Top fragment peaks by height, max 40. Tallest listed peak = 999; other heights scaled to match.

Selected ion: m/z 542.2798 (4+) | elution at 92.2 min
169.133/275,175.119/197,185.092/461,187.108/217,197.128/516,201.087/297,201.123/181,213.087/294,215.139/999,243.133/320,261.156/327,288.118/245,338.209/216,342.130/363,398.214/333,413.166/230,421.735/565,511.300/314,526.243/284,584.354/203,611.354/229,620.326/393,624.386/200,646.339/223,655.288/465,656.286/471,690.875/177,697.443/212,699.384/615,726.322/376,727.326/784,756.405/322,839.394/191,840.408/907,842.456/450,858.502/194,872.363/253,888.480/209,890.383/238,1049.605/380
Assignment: DPEAEINPNHPNLTILHNK, secure
Formula: C94H148N28O31
Precursor error: +1.6 ppm
Intensity explained: 35%
Organism: Aquifex aeolicus
Observed mass: 2165.090 Da
Stretches of unproven order: D1-P2, E5-I6, P8-H10, P11-T14, N18-K19
Ion assignments:
169.133/275 "?",175.119/197 "?",185.092/461 "a2",187.108/217 "?",197.128/516 "?",201.087/297 "?",201.123/181 "?",213.087/294 "b2",215.139/999 "?",243.133/320 "?",261.156/327 "y2",288.118/245 "?",338.209/216 "?",342.130/363 "b3",398.214/333 "y3",413.166/230 "b4",421.735/565 "?",511.300/314 "y4",526.243/284 "?",584.354/203 "?",611.354/229 "?",620.326/393 "?",624.386/200 "y5",646.339/223 "?",655.288/465 "b6",656.286/471 "b12-NH3++",690.875/177 "y12-NH3++",697.443/212 "?",699.384/615 "y12++",726.322/376 "?",727.326/784 "?",756.405/322 "y13++",839.394/191 "?",840.408/907 "?",842.456/450 "?",858.502/194 "?",872.363/253 "?",888.480/209 "?",890.383/238 "?",1049.605/380 "y9"

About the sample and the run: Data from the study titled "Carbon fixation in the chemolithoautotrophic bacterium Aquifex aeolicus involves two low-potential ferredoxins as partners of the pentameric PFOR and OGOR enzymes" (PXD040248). The sample is from Aquifex aeolicus. Experimental condition: strain: VF5; material: cells; medium: SME mineral medium with thiosulfate under H2/CO2; time: late exponential phase; extract: total protein extract (5% SDS), S-Trap digestion. Peptides were generated by digestion with trypsin. Instrument: Q Exactive, HCD.